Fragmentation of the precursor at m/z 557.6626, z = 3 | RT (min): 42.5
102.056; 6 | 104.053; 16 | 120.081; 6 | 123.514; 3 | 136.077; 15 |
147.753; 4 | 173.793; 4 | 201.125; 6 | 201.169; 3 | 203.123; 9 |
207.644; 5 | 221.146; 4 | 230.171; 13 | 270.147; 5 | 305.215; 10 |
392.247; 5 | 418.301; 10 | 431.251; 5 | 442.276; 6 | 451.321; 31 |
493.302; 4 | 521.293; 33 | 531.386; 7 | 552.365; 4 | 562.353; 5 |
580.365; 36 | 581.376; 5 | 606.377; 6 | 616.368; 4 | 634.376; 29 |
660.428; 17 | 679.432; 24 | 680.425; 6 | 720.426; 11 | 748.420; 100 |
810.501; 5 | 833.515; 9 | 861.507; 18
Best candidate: [TMTpro]-SELNLMVEK[TMTpro]
Reliability: 0.99
Mods: a TMTpro tag on the N-terminus and a TMTpro tag on K9; Formula: C61[13C]14H129N13[15N]4O22S; Calculated mass: 1669.9570 Da; Mass error: +5.4 ppm; Intensity explained: 71%; Cleavages seen: 8 of 8; Protein: Microtubule-actin cross-linking factor 1, isoforms 1/2/3/4 (Macf1, Q9QXZ0); Taxon: Mus musculus; Neutral mass: 1669.966 Da; Order not fixed by the main ion series: none
Ion assignments: imm E = 102.056; imm M = 104.053; cleaved tag = 305.215; b1 = 392.247; y1 = 451.321; a2 = 493.302; b2 = 521.293; y2-H2O = 562.353; y2 = 580.365; a3 = 606.377; b3-H2O = 616.368; b3 = 634.376; y3 = 679.432; a4 = 720.426; b4 = 748.420; a5 = 833.515; b5 = 861.507

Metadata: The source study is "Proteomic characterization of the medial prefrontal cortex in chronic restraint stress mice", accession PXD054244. This one is from Mus musculus. The sample: material: medial prefrontal cortex. Enzymatic digestion was performed using trypsin. Acquisition instrument: Orbitrap Fusion Lumos.